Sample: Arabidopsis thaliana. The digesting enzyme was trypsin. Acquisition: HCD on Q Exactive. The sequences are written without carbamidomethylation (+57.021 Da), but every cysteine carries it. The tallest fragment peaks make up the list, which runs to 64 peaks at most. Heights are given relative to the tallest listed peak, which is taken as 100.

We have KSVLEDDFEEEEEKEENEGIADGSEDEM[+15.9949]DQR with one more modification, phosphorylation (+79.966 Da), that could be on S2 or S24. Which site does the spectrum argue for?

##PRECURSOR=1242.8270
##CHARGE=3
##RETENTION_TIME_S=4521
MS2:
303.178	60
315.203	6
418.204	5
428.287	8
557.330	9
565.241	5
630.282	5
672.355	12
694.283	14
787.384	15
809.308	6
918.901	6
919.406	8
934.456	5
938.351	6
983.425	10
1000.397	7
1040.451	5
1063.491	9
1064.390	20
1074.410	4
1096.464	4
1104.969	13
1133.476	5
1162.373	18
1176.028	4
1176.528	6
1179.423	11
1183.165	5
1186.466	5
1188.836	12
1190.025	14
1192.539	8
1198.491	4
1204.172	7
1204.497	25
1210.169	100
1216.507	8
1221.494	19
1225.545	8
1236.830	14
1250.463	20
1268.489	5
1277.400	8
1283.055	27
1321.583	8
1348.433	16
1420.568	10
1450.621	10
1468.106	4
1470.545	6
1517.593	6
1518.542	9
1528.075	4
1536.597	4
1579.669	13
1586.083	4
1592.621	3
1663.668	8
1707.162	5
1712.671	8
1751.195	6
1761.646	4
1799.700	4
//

Localized to S24: KSVLEDDFEEEEEKEENEGIADGS[+79.9663]EDEM[+15.9949]DQR. It is S24, and not S2, that fits y9 at 1162.373, b22 2+ at 1283.055 and y11 at 1348.433.

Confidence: almost certain, 99%
Peak labels:
- 303.178: y2
- 315.203: b3
- 418.204: y3
- 428.287: b4
- 557.330: b5
- 565.241: y4
- 630.282: y5-CH4SO
- 672.355: b6
- 694.283: y5
- 787.384: b7
- 809.308: y6
- 918.901: b15 2+
- 919.406: b15 2+ M+1
- 934.456: b8
- 938.351: y7
- 983.425: b16 2+
- 1040.451: b17 2+
- 1063.491: b9
- 1064.390: y9-H3PO4
- 1074.410: y18 2+
- 1096.464: b18-NH3 2+
- 1104.969: b18 2+
- 1133.476: b19 2+
- 1162.373: y9
- 1179.423: y10-H3PO4
- 1190.025: b20 2+
- 1192.539: b10
- 1210.169: p-H3PO4 3+
- 1221.494: p-CH4SO 3+
- 1225.545: b21 2+
- 1236.830: p-H2O 3+
- 1250.463: y11-H3PO4
- 1277.400: y10
- 1283.055: b22 2+
- 1321.583: b11
- 1348.433: y11
- 1420.568: y13-H3PO4
- 1450.621: b12
- 1468.106: b26-H3PO4 2+
- 1470.545: y24 2+
- 1518.542: y13
- 1528.075: y25 2+
- 1536.597: y26-H3PO4 2+
- 1579.669: b13
- 1663.668: y15-H3PO4
- 1712.671: b29 2+
- 1761.646: y15
- 1799.700: y30 2+